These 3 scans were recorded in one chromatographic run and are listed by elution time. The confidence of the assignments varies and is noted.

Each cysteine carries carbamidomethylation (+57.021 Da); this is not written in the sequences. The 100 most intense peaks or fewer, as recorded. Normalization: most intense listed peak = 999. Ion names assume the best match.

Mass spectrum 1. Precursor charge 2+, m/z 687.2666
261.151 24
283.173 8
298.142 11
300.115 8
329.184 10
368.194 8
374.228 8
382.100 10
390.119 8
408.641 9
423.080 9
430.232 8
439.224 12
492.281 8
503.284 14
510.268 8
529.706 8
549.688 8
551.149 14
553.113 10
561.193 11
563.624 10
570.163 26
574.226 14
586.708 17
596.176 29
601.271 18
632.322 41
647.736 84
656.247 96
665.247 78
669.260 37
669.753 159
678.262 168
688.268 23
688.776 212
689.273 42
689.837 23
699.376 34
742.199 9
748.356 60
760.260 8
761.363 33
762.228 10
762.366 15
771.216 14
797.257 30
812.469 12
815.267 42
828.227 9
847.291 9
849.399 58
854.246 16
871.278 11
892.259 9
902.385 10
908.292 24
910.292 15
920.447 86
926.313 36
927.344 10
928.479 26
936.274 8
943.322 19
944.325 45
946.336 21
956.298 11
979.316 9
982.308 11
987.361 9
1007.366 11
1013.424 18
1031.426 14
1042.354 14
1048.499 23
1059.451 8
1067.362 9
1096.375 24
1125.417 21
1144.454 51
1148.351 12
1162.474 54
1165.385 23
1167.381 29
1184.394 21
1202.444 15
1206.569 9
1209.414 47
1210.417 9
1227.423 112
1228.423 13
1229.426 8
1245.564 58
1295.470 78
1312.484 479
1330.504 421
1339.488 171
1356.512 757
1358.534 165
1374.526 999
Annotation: y_2 261.151, y_4 503.284, y_5 632.322, y_6 761.363, y_7 943.322, b_6 742.199, b_10 1227.423, y_9-H2O 1125.417, b_3-H2O 300.115, b_10-H2O 1209.414, prec-H2O^2+ 678.262, y_6 iso1 762.366, b_10-H2O iso1 1210.417, b_10 iso1 1228.423, b_10 iso2 1229.426
Proposed sequence: ETSIEEEELNK and an iron(III) ion in place of three protons (+52.911 Da), position not fixed by the fragments, 40% or something else, 60%

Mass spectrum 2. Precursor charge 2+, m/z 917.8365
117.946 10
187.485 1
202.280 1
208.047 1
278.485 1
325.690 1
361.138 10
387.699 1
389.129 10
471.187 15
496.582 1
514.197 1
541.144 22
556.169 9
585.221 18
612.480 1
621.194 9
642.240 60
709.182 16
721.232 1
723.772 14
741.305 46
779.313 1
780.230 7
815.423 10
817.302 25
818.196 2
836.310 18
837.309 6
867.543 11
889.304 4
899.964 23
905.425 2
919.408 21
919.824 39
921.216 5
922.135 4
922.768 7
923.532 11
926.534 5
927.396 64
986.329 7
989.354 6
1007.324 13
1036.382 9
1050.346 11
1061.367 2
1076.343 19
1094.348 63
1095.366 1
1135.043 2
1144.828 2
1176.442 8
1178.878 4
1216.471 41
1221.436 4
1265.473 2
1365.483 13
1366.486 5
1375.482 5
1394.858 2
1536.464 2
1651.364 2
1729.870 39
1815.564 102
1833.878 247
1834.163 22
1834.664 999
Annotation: y_6 585.221, y_7 642.240, y_8 741.305, y_9 927.396, y_12 1375.482, y_13^2+ 723.772, b_4 389.129, b_7 780.230, b_9 1094.348, b_12 1365.483, b_9-H2O 1076.343, prec 1834.664, b_12 iso1 1366.486
Proposed sequence: SDGEACCQWVGDEGAGH, 90%
Elemental formula: C72H103N23O30S2; Precursor mass error: -5.3 ppm; Backbone bonds with an ion: 8 of 16; Protein match: 6-phosphogluconate dehydrogenase, decarboxylating (PDIGIT_LOCUS8259, A0A9W4XRT0); Residues whose order the peaks leave open: S1-E4, E13-H17

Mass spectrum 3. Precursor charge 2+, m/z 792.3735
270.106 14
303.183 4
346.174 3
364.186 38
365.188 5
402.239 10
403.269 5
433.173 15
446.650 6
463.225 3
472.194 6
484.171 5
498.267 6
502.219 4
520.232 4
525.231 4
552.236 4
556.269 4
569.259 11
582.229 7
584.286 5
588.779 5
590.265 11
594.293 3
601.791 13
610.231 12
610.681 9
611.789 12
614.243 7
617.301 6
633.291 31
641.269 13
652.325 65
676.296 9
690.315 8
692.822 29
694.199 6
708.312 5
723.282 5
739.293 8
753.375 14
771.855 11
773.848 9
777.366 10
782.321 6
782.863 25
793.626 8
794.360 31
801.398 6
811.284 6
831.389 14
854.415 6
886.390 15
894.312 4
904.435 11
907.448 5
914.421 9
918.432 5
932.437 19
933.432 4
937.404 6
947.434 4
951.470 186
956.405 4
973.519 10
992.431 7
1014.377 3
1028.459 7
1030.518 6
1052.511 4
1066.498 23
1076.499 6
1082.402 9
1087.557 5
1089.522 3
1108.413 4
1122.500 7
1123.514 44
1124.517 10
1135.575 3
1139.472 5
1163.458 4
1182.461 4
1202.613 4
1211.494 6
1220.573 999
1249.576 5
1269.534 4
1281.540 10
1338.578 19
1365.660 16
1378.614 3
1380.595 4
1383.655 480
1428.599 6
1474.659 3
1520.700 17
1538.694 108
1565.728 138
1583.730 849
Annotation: y_6 652.325, y_7 753.375, y_8 854.415, y_9 951.470, y_10 1066.498, y_11 1123.514, y_12 1220.573, y_13 1383.655, b_3 364.186, b_6 633.291, b_8 831.389, b_9 932.437, b_12 1249.576, y_10-NH3^2+ 525.231, y_12-H2O^2+ 601.791, b_3-H2O 346.174, b_9-H2O 914.421, a_9 904.435, int PGD 270.106, int YPGD 433.173, b_3 iso1 365.188, b_9 iso1 933.432, y_11 iso1 1124.517
Proposed sequence: SIYPGDPTTPGYTSK, 99%
Elemental formula: C71H106N16O25; Precursor mass error: -12.0 ppm; Backbone bonds with an ion: 9 of 14; Protein match: Uncharacterized protein (PDIGIT_LOCUS12450, A0A9W4UQT6); Residues whose order the peaks leave open: S1-I2, P10-Y12, T13-K15

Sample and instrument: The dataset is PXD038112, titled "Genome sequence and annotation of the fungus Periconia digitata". The sample under study is from Periconia digitata. Experimental condition: strain: Y3 (CNCM I-4278); material: mycelium. Enzymatic digestion was performed using trypsin. These spectra were measured on timsTOF Pro.